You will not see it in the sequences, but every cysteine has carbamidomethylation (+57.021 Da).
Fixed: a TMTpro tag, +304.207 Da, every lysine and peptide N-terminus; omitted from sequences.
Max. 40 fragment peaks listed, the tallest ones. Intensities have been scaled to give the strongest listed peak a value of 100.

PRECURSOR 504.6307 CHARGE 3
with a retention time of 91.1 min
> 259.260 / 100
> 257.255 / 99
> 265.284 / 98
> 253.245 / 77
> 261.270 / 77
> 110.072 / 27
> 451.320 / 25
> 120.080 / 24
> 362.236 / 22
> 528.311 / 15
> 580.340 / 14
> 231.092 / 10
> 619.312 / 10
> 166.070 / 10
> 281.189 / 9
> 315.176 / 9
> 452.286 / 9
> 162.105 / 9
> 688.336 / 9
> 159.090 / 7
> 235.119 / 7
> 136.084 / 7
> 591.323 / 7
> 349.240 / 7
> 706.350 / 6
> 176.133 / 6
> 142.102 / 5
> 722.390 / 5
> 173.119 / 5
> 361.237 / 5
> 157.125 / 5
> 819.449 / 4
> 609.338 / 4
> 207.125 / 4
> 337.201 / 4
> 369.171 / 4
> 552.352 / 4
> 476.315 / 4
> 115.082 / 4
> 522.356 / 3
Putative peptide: GPCSLEIK 90%
PTMs: only the fixed ones
Chemical formula: C54[13C]14H116N12[15N]4O19S
Monoisotopic mass: 1510.8674 Da
Precursor error: +1.9 ppm
Explained intensity: 10%
Backbone bonds with an ion: 4 of 7
Precursor neutral mass: 1510.870 Da
Residues the ladder does not order: P2-C3, L5-I7
Assignments: 451.320 (y1+), 362.236 (b1+), 619.312 (b3+), 688.336 (b4-H2O+), 591.323 (a3+), 706.350 (b4+)

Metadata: The sample was sourced from Cricetulus griseus. The sample: run type: fraction series; strain: CHO-K1 GS; material: cells; extract: tryptic peptides, high pH reversed-phase fraction; fraction: fraction 3. Proteins were proteolysed with trypsin. Instrument of acquisition: timsTOF Pro.